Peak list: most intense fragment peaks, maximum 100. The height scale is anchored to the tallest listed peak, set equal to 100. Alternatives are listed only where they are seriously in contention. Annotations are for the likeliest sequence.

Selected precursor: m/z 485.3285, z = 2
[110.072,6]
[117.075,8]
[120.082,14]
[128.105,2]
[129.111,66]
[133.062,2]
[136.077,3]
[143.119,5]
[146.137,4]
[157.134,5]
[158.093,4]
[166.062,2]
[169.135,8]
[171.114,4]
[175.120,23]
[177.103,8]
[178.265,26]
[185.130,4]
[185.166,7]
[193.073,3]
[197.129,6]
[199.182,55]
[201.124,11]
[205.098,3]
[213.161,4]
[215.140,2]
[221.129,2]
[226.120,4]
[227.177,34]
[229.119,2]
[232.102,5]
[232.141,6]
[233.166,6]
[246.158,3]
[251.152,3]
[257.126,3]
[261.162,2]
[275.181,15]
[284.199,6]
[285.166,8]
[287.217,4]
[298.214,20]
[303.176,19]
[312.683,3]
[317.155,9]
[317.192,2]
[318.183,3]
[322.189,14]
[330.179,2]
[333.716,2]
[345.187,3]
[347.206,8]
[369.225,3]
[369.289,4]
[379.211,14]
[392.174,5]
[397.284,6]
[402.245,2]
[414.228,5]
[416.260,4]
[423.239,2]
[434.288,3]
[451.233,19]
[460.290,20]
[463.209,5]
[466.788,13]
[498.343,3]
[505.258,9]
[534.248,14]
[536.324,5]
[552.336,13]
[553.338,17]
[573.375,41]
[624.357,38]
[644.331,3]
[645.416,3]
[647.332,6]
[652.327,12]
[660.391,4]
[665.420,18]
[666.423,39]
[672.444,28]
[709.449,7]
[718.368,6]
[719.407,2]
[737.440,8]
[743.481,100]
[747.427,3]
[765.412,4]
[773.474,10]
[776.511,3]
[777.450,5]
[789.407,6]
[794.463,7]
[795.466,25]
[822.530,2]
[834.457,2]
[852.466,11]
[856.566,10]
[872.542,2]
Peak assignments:
175.120 y1 +R
246.158 y2 +A
347.206 y3 +T
460.290 y4 +L
573.375 y5 +L
672.444 y6 +V
743.481 y7 +A
856.566 y8 +L
227.177 b2 +LL
298.214 b3 +A
397.284 b4 +V
158.093 y1-NH3
330.179 y3-NH3
199.182 a2
369.289 a4
284.199 internal-LAV
Call: LLAVLLTAR
Probability correct: 0.99
Next best: nothing close
PTMs: none | Chemical formula: C45H84N12O11 | Calculated monoisotopic mass: 968.6383 Da | Error: +4.3 ppm | Matched intensity: 35% | Bond coverage: 8 of 8 | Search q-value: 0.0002 | Source protein: Hypothetical conserved protein (RHE_CH03907, Q2K3D3) | Residues: 228-236 | Protein's organism: Rhizobium etli
Another precursor seems to contribute: FTMGGAVAALAC(cam)QR, 3+, precursor 484.91. Ions: y3 463.209, y4 534.248, y5 647.332, y6 718.368, y7 789.407

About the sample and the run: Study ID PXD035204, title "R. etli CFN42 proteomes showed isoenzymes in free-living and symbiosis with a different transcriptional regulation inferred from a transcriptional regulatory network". Derived from Rhizobium etli CFN 42. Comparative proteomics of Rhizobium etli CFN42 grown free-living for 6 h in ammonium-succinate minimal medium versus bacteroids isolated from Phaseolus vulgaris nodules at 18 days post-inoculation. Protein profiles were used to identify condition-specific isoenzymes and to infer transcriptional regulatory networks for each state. Recorded for this sample: strain: CFN42; material: bacteroids from root nodules; setting: symbiosis with Phaseolus vulgaris; time: 18 days post-inoculation. Digestion: trypsin. Data were collected with HCD fragmentation on LTQ.